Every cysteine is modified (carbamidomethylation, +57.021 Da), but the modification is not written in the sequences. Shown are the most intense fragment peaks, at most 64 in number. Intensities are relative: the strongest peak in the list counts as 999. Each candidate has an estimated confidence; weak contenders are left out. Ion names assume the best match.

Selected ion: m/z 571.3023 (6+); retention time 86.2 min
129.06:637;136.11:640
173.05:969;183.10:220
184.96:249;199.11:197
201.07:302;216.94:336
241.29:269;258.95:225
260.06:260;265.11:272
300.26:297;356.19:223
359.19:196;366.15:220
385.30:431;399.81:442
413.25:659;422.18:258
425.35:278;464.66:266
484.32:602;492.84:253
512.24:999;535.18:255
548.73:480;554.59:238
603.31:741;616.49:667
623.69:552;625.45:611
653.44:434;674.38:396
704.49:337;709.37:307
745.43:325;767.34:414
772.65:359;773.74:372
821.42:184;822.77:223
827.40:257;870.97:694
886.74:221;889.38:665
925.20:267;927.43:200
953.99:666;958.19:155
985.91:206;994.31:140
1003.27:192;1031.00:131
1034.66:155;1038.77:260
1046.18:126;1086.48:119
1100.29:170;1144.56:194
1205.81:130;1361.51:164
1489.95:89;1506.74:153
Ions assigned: y5 at 625.45 | y8^2+ +WTR at 535.18 | y9 +H at 1205.81 | y9^2+ at 603.31 | y14^2+ at 889.38 | y15^2+ +K at 953.99 | y16^2+ +V at 1003.27 | y17^2+ +A at 1038.77 | y21^3+ at 870.97 | b1 +[Delta:H(2)C(2)]-R at 183.10 | b3 +TE at 413.25 | b4 +V at 512.24 | b11^2+ at 674.38 | a3 at 385.30 | imm(Y) at 136.11
Sequences that fit:
* [Delta:H(2)C(2)]-RTEVLTSLYEEAVKEDNTIHWTRPQKPR, probability 75%
Precursor neutral mass: 3421.770 Da

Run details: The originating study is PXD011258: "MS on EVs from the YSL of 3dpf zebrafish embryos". Species: Danio rerio. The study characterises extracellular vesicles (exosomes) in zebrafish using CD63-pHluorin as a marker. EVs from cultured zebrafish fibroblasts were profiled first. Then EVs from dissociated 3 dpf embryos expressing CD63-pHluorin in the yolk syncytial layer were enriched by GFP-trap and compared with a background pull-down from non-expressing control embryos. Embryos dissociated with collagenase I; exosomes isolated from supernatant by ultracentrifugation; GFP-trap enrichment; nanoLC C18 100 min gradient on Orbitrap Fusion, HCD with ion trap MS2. enzyme=trypsin. Note that the data were acquired on LTQ Orbitrap with HCD fragmentation. Fragments were measured at unit resolution, so match them within 0.5 m/z.